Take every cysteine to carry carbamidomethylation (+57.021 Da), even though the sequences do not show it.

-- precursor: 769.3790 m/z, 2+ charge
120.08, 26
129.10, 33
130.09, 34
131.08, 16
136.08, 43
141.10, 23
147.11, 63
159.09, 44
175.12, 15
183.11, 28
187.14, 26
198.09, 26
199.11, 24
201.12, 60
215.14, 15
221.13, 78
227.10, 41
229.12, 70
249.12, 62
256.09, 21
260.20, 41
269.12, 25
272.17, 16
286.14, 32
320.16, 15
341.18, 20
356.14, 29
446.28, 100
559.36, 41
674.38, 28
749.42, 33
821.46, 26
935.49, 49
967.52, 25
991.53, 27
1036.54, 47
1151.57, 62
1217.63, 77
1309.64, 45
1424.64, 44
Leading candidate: LDGTDTNFDIWIK, 99%
Modifications: none | Elemental formula: C70H104N16O23 | Bonds covered: 11 of 12 | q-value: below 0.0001 | Species: Rattus norvegicus | Measured neutral mass: 1536.743 Da | Order not shown by the fragments: L1-D2
Peaks accounted for: {"y1": 147.11, "y2": 260.20, "y3": 446.28, "y4": 559.36, "y5": 674.38, "y6": 821.46, "y7": 935.49, "y8": 1036.54, "y9": 1151.57, "y11": 1309.64, "b2": 229.12, "b3": 286.14, "y1-H2O": 129.10, "y1-NH3": 130.09, "a2": 201.12, "imm F": 120.08, "imm W": 159.09}

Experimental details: The sample was obtained from Rattus norvegicus. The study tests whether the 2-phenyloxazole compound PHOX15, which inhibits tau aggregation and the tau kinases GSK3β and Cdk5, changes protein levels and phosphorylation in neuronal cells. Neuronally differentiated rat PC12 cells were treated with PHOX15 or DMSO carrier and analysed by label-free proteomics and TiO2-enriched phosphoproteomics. Enzymatic digestion was performed using trypsin. These spectra were measured on Q Exactive.